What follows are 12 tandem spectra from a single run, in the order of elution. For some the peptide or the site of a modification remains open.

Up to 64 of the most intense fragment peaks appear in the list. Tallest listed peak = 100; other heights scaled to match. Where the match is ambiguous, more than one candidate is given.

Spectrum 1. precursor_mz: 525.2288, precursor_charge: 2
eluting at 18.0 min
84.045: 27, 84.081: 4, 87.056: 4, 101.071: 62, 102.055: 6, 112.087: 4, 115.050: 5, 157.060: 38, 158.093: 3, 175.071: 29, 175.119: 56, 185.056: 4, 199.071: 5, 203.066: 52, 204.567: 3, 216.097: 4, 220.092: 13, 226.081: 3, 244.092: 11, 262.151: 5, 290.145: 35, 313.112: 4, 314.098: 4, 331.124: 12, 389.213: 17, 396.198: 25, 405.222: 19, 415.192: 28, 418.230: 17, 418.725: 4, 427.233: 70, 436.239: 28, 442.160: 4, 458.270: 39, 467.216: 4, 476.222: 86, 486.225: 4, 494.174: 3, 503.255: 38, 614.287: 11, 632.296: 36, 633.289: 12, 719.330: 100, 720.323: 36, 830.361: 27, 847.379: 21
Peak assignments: none made
Match: no confident match
Neutral mass: 1048.443 Da

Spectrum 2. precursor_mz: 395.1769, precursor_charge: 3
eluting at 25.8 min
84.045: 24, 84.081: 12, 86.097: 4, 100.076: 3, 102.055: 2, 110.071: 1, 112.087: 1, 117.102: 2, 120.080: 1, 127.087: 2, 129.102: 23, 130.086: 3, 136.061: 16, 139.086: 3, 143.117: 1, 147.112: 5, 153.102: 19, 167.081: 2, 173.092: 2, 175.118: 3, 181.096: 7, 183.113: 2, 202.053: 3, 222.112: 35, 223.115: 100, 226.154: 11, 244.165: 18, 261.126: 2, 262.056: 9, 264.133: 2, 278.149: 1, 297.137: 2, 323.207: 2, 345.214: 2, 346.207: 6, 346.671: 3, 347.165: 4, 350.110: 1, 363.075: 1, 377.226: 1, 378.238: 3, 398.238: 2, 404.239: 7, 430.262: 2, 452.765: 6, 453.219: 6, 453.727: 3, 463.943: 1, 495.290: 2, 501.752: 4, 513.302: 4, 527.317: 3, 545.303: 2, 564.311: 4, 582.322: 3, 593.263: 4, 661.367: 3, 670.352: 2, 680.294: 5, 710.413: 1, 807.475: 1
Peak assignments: 147.11 y1 +K | 244.17 y2 +P | 593.26 y5 +PAT(+79.97) | 297.14 y5^2 | 680.29 y6 +S | 453.22 y8^2 +PK | 501.75 y9^2 +P | 129.10 y1-18 | 130.09 y1-17 | 226.15 y2-18 | 398.24 y4-98 | 495.29 y5-98 | 582.32 y6-98 | 710.41 y7-98 | 807.48 y8-98 | 404.24 y8-98^2 | 452.77 y9-98^2 | 181.10 b2-98 | 278.15 b3-98 | 661.37 b7-98 | 84.08 imm. K-17
Match: T(+79.97)PPKSPAT(+79.97)PK
Estimated confidence: 65%
Lower-ranked matches: T(+79.97)PPKS(+79.97)PATPK - 30%
Neutral mass: 1182.509 Da

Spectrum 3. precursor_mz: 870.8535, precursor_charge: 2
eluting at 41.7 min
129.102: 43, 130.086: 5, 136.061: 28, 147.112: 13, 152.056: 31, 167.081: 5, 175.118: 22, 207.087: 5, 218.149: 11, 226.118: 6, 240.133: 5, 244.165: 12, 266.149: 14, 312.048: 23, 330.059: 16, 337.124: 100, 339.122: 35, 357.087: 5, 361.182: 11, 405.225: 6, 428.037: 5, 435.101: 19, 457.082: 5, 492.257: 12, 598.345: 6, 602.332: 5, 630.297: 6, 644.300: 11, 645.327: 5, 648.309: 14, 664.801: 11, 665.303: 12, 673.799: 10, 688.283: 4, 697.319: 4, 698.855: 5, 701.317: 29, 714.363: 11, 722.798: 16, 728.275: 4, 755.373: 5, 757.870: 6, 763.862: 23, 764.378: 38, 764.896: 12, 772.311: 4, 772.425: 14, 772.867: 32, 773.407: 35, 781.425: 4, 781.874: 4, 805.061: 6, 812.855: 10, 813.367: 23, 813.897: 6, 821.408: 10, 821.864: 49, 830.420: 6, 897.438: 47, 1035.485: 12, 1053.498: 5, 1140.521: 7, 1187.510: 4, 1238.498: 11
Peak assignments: 175.12 y1 +R | 361.18 y3 +GE | 644.30 y6 +GPE | 701.32 y7 +G | 897.44 y9 +PV | 1238.50 y12 +SSS(+79.97) | 688.28 y13^2 +H | 1053.50 y11-98 | 1140.52 y12-98 | 722.80 y14-98^2 | 405.23 b4-98 | 492.26 b5-98 | 821.86 prec-98^2
Match: VVS(+79.97)HSSS(+79.97)PVGGPEGER
Estimated confidence: 80%
Lower-ranked matches: VVS(+79.97)HSS(+79.97)SPVGGPEGER - 20%
Neutral mass: 1739.692 Da

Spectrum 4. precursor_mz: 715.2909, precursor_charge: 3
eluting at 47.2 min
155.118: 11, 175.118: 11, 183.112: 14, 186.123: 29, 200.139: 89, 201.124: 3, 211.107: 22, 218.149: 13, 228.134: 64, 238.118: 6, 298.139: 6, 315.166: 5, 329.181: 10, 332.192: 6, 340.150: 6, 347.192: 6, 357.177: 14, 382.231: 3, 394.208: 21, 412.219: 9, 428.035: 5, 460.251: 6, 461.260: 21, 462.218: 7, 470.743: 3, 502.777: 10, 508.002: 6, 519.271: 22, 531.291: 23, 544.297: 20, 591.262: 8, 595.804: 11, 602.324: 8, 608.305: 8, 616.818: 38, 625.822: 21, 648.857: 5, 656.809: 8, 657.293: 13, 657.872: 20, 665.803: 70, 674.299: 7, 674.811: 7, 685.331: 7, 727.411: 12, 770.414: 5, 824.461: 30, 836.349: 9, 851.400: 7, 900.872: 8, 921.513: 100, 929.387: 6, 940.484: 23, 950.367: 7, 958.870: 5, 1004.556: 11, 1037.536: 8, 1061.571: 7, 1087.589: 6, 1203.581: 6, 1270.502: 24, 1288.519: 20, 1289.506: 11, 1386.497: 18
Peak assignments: 218.15 y2 +AK | 347.19 y3 +E | 462.22 y4 +D | 591.26 y5 +E | 1386.50 y12 | 958.87 y17^2 | 228.13 b2 +NL | 357.18 b3 +E | 201.12 y2-17 | 674.30 y6-18 | 1288.52 y12-98 | 950.37 y17-17^2 | 211.11 b2-17 | 340.15 b3-17 | 200.14 a2 | 329.18 a3 | 315.17 int EGK | 412.22 int EGKP
Match: NLESEGKPEDEGS(+79.97)TEDEAK
Estimated confidence: 40%
Lower-ranked matches: NLESEGKPEDEGST(+79.97)EDEAK - 40%; NLES(+79.97)EGKPEDEGSTEDEAK - 5%
Neutral mass: 2142.851 Da

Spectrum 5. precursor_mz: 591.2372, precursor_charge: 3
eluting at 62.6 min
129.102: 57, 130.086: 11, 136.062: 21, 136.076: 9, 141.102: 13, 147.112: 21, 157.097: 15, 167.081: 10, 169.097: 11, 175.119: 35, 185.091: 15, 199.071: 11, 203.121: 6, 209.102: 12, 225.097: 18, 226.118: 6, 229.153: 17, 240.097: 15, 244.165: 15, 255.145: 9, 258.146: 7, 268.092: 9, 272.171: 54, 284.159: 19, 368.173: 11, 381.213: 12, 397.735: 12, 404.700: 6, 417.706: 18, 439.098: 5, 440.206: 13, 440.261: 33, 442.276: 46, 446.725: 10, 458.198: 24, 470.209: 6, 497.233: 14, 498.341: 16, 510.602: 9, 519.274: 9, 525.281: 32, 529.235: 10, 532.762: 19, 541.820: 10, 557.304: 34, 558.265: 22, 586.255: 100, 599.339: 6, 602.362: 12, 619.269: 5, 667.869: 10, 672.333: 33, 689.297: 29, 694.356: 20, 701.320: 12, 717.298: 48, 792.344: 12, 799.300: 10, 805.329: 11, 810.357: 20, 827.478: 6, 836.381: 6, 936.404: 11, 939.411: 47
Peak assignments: 175.12 y1 +R | 272.17 y2 +P | 442.28 y4 +GL | 557.30 y5 +D | 672.33 y6 +D | 458.20 b4 | 529.24 b5 +A | 586.26 b6 +G | 717.30 b7 +M | 799.30 b15^2 | 255.15 y2-17 | 558.27 a6
Match: RGEDAGMSS(+79.97)EDDGLPR
Estimated confidence: 55%
Lower-ranked matches: RGEDAGMS(+79.97)SEDDGLPR - 40%
Neutral mass: 1770.690 Da

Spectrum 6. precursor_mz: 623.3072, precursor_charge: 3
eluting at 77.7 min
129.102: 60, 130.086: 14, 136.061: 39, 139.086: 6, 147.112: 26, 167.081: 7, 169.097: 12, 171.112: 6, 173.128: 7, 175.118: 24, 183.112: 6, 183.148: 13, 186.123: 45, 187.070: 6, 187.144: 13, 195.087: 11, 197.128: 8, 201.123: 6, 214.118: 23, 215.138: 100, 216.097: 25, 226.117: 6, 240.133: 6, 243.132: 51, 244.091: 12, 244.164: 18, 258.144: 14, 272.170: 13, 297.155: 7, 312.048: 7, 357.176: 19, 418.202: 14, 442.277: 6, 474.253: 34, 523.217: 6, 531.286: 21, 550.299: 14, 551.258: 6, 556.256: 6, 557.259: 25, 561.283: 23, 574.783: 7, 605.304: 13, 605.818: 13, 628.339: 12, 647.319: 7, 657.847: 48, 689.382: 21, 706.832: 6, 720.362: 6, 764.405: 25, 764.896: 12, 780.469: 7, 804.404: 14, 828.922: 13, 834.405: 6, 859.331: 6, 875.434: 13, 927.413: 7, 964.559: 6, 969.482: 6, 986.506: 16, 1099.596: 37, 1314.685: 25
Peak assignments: 147.11 y1 +K | 474.25 y4 +PTE | 561.28 y5 +S | 689.38 y6 +K | 804.40 y7 +D | 706.83 y12^2 | 243.13 b2 +LE | 357.18 b3 +N | 129.10 y1-18 | 130.09 y1-17 | 258.14 y2-18 | 986.51 y9-98 | 1099.60 y10-98 | 550.30 y10-98^2 | 1314.69 y12-98 | 657.85 y12-98^2 | 764.41 y14-98^2 | 828.92 y15-98^2 | 215.14 a2 | 186.12 int NV-28 | 214.12 int NV | 216.10 int SQ | 244.09 int EN
Match: LENVSQLS(+79.97)LDKSPTEK
Estimated confidence: 99%
Modifications: phosphorylation on S8; Mass error: +1.2 ppm; Neutral mass: 1866.900 Da

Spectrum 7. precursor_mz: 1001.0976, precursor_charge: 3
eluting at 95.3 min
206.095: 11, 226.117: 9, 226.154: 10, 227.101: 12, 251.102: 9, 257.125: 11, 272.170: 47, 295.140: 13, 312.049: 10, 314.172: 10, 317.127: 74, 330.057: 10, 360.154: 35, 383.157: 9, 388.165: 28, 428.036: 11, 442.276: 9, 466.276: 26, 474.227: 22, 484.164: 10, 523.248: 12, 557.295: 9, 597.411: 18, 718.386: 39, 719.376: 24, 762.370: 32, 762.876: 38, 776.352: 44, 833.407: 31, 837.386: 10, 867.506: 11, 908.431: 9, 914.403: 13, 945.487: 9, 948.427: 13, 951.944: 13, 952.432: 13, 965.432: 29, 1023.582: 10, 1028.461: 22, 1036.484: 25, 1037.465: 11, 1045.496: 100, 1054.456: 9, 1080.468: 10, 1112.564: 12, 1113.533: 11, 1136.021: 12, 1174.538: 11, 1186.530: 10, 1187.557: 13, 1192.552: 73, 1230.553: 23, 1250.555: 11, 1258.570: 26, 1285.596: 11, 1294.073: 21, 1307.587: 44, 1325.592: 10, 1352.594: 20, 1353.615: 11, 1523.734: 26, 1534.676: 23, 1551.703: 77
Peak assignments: 718.39 y6 | 833.41 y7 +D | 948.43 y8 +D | 1045.50 y9 +P | 523.25 y9^2 | 1192.55 y10 +F | 1307.59 y11 +D | 1551.70 y13 +PF | 776.35 y13^2 | 317.13 b3 +MGQ | 388.17 b4 +A | 1028.46 y9-17 | 1174.54 y10-18 | 1534.68 y13-17 | 1136.02 y20-98^2 | 1186.53 y21-98^2 | 1258.57 y23-98^2 | 1294.07 y24-98^2 | 1352.59 b14-98 | 226.12 int QP | 257.13 int GQA | 360.15 int PFD
Match: MGQAGSTIS(+79.97)NSHAQPFDFPDDNQNSKK
Estimated confidence: 40%
Lower-ranked matches: MGQAGSTISNS(+79.97)HAQPFDFPDDNQNSKK - 40%; MGQAGST(+79.97)ISNSHAQPFDFPDDNQNSKK - 5%
Neutral mass: 3000.271 Da

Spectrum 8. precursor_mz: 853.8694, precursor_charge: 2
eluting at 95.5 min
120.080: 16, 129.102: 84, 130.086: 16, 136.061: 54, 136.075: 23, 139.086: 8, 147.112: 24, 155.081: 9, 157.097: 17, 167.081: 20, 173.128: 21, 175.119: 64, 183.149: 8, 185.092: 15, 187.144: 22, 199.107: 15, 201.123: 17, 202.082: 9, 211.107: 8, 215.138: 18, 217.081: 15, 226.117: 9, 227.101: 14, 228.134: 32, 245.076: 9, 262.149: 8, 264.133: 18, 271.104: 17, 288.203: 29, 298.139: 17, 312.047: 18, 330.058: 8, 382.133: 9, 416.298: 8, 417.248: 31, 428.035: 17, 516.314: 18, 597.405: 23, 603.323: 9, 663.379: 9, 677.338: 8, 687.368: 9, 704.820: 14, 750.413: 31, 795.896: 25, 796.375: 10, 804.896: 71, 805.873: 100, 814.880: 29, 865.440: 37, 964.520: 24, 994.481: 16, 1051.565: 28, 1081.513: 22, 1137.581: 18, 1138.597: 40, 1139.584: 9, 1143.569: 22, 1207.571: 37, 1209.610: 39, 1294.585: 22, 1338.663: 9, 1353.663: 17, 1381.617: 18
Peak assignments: 175.12 y1 +R | 288.20 y2 +I | 417.25 y3 +E | 516.31 y4 +V | 663.38 y5 +F | 750.41 y6 +S | 865.44 y7 +D | 994.48 y8 +E | 1081.51 y9 +S | 228.13 b2 +LN | 1294.59 y12-98 | 1381.62 y13-98 | 211.11 b2-17 | 298.14 b3-17 | 120.08 imm. F
Match: LNSSGS(+79.97)SEDSFVEIR
Estimated confidence: 90%
Lower-ranked matches: LNSS(+79.97)GSSEDSFVEIR - 5%
Modifications: phosphorylation on S6; Mass error: +2.7 ppm; Neutral mass: 1705.724 Da

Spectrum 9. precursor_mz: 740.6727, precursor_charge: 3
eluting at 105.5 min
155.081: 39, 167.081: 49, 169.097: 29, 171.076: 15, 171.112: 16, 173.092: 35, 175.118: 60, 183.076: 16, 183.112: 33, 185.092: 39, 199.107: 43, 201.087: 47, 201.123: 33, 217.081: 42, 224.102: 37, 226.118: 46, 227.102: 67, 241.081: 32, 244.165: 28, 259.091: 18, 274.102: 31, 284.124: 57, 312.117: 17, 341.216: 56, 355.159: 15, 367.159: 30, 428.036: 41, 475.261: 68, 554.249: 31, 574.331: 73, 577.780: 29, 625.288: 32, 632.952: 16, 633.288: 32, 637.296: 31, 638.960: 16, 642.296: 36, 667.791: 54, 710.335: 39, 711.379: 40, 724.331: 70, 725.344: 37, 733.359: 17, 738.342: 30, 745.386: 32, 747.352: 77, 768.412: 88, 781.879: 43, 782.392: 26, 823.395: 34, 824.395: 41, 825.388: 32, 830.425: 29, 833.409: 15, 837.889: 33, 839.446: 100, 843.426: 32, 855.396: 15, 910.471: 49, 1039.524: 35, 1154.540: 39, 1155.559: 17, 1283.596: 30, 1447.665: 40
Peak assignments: none made
Match: unidentified
Neutral mass: 2218.996 Da

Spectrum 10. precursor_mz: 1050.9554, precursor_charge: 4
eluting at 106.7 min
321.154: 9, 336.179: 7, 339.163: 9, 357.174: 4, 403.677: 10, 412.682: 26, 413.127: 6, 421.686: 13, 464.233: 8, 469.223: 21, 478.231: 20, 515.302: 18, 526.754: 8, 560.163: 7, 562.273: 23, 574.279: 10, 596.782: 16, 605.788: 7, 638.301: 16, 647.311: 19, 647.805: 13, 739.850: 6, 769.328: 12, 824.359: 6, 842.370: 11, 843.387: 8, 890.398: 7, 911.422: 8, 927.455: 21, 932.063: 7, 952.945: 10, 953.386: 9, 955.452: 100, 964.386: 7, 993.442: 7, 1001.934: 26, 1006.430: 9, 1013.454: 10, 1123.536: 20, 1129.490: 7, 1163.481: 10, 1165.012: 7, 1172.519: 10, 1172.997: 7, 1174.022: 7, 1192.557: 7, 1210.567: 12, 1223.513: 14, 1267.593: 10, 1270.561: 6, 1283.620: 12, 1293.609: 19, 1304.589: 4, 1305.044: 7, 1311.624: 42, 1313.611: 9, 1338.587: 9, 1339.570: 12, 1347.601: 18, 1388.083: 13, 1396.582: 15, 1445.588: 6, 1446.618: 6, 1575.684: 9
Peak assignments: 515.30 y4 | 769.33 y6 +SS(+79.97) | 1445.59 y26^2 | 842.37 b8 | 421.69 b8^2 | 955.45 b9 +L | 478.23 b9^2 | 526.75 b10^2 +P | 1123.54 b11 +A | 562.27 b11^2 | 1210.57 b12 +S | 605.79 b12^2 | 1311.62 b13 +T | 336.18 y6-98^2 | 953.39 y8-18 | 1446.62 y13-98 | 1006.43 y18-98^2 | 1396.58 y26-98^2 | 824.36 b8-18 | 412.68 b8-18^2 | 469.22 b9-18^2 | 1192.56 b12-18 | 596.78 b12-18^2 | 1293.61 b13-18 | 647.31 b13-18^2 | 647.81 b13-17^2 | 739.85 b15-17^2 | 927.46 a9 | 1283.62 a13 | 357.17 int PAST
Match: SRGEHSSTLPASTPSYTSGTSPT(+79.97)SLSSLEEDSDSS(+79.97)PSRR
Estimated confidence: 25%
Lower-ranked matches: SRGEHSSTLPASTPSYTSGTS(+79.97)PTSLSSLEEDSDS(+79.97)SPSRR - 10%; SRGEHSSTLPASTPSYTSGTSPTSLSSLEEDS(+79.97)DS(+79.97)SPSRR - 10%; SRGEHSSTLPASTPSYTSGTSPTSLS(+79.97)SLEEDSDS(+79.97)SPSRR - 10%
Neutral mass: 4199.792 Da

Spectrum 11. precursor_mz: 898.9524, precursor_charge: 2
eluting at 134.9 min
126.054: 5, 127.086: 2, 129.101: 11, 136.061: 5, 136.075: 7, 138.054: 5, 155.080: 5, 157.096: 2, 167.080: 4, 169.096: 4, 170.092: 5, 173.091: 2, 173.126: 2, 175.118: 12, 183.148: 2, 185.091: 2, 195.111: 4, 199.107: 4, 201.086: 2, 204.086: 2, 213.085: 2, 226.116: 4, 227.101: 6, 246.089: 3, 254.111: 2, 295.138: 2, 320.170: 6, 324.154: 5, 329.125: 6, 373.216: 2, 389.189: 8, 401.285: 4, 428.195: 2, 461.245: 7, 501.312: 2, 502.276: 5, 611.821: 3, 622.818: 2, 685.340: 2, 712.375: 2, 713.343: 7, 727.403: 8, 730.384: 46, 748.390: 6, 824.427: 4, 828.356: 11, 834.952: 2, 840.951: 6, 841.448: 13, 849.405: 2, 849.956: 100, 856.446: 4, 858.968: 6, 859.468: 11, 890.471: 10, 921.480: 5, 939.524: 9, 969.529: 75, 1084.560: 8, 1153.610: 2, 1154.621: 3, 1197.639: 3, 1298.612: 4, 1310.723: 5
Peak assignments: 175.12 y1 +R | 401.29 y3 +LL | 969.53 y9 | 1084.56 y10 +D | 1197.64 y11 +I | 1310.72 y12 +L | 320.17 b2 +RY | 828.36 b6 | 389.19 b3-98 | 502.28 b4-98 | 730.38 b6-98 | 849.96 prec-98^2 | 157.10 int PS-28 | 167.08 int PS-18 | 169.10 int AP | 185.09 int PS | 199.11 int PE-28 | 213.09 int DP | 227.10 int PE | 136.08 imm. Y
Match: RYS(+79.97)LIDPSSAPELLR
Estimated confidence: 99%
Modifications: phosphorylation on S3; Mass error: +1.8 ppm; Neutral mass: 1795.890 Da

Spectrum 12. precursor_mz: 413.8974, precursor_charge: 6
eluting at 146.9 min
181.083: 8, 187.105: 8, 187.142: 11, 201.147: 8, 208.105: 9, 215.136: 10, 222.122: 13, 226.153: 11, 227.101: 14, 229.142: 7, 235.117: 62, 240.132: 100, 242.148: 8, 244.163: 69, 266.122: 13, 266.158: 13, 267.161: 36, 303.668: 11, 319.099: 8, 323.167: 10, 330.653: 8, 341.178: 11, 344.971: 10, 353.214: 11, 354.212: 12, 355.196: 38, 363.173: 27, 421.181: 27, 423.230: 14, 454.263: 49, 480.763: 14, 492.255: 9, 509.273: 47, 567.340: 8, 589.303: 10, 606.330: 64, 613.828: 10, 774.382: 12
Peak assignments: 244.16 y2 +PK | 509.27 y4 +HQ | 606.33 y5 +P | 303.67 y5^2 | 480.76 y8^2 +PEK | 226.15 y2-18 | 354.21 y3-18 | 355.20 y3-17 | 492.26 y4-17 | 589.30 y5-17 | 423.23 y7-18^2 | 240.13 b2-18 | 341.18 b3-18 | 454.26 b4-18 | 567.34 b5-18 | 187.14 int TL-28 | 215.14 int TL | 227.10 int PE | 235.12 int PH | 242.15 int LQ | 266.12 int HQ | 363.17 int PHQ | 421.18 int PHAD
Match: EKTLLQKPHADVTGPEKPHQPK
Estimated confidence: 60%
Neutral mass: 2477.341 Da

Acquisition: The study covers Macaca mulatta and Rattus norvegicus. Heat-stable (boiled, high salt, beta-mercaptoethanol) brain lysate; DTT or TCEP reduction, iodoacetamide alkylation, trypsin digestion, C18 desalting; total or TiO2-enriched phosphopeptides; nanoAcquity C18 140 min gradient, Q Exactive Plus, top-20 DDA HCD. Sample conditions: material: dorsolateral prefrontal cortex; time: 25.3 years of age; age group: aged; extract: heat-stable fraction, TiO2 phosphopeptide enrichment. Protein cleavage by trypsin.